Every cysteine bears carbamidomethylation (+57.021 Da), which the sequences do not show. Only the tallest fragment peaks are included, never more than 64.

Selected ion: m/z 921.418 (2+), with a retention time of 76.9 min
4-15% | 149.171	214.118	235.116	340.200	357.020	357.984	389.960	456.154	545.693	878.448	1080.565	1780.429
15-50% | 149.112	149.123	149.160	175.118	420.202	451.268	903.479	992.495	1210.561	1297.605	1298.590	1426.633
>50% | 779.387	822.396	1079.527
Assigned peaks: y1 = 175.118, y3 = 420.202, y6 = 779.387, y7 = 878.448, y8 = 992.495, y9 = 1079.527, y10 = 1210.561, y11 = 1297.605, y12 = 1426.633, NV internal = 214.118
Call: VAGGMESMSNVPYVMNR
Confidence: almost certain
Next best: -
Mods: none
Theoretical neutral mass: 1840.8270 Da
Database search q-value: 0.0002
Protein: Acetyl-CoA acetyltransferase, mitochondrial (ACAT1, P24752)
Precursor neutral mass: 1840.821 Da
Cleavage: one end was not made by the enzyme
Residues the ladder does not order: V1-M5, P12-V14, M15-N16

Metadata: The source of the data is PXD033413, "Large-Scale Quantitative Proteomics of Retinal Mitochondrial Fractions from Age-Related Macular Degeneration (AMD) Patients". The biological material was derived from Homo sapiens. Sample details: material: retinal pigment epithelium, organelle-enriched fraction; clinical group: no AMD (Minnesota Grading System stage 1). Proteolytic enzyme: trypsin. MS used: Orbitrap Fusion Lumos.